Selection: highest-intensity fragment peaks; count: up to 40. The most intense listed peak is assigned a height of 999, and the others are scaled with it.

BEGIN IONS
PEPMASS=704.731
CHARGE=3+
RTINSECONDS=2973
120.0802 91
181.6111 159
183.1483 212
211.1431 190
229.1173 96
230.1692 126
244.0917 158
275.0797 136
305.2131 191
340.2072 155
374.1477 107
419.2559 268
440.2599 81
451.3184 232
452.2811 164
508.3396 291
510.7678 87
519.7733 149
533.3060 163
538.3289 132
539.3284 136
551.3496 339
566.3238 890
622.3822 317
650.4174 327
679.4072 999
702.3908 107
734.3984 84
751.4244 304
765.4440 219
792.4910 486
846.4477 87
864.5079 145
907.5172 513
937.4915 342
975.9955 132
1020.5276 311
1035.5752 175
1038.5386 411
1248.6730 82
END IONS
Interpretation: (tmtpro)-FVVDGDTPLIENGK(tmtpro) (confident)
Mods: a TMTpro tag on the N-terminus and a TMTpro tag on K14
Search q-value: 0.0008
Identified fragments:
- 120.0802: Imm-F
- 305.2131: whole tag
- 451.3184: y1
- 452.2811: b1
- 508.3396: y2
- 551.3496: b2
- 622.3822: y3
- 650.4174: b3
- 734.3984: y4-NH3
- 751.4244: y4
- 765.4440: b4
- 864.5079: y5
- 937.4915: b6
- 1020.5276: b7-H2O
- 1038.5386: b7
- 1248.6730: b9

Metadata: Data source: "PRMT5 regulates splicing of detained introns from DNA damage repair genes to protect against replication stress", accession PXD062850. The origin of the sample is Homo sapiens. Protease used: trypsin. Mass spectrometer: Orbitrap Eclipse. Fragmentation method: HCD.